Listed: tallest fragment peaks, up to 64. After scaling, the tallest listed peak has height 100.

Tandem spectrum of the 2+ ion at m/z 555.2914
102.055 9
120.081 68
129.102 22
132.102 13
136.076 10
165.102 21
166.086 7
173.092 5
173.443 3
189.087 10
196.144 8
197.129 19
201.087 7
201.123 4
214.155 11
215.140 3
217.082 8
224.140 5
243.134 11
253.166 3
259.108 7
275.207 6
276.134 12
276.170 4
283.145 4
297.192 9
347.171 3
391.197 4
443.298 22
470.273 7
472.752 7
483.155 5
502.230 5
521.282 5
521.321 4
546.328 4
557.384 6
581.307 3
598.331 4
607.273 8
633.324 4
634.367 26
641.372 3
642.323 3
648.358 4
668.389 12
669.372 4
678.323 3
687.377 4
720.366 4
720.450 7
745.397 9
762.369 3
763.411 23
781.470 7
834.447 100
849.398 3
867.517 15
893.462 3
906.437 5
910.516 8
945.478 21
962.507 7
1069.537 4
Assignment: FQAELRQAF - very high
Modified residues: none | Molecular formula: C51H76N14O14 | Theoretical neutral mass: 1108.5665 Da | Matched intensity: 49% | Bonds covered: 7 of 8 | Protein: SNRPN upstream reading frame protein (SNURF, Q9Y675) | Taxon: Homo sapiens | Observed mass: 1108.568 Da
Ion assignments: 102.055 is immonium E; 120.081 is immonium F; 166.086 is y1; 215.140 is int(EL-CO); 243.134 is int(EL); 259.108 is b2-NH3; 276.134 is b2; 347.171 is b3; 470.273 is int(AELR); 472.752 is b8++; 521.282 is y4; 634.367 is y5; 745.397 is b6; 763.411 is y6; 834.447 is y7; 945.478 is y8-NH3; 962.507 is y8
Further peaks fit a co-eluting peptide: AEELFARKF, 2+, precursor 555.80. Ions: 201.087 is b2; 521.321 is y4; 668.389 is y5; 781.470 is y6; 910.516 is y7

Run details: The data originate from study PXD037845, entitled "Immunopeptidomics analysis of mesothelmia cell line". The sample originates from Homo sapiens. Keep in mind that nobody digested this sample with a protease before measuring it. Mass spectrometer: Orbitrap Fusion.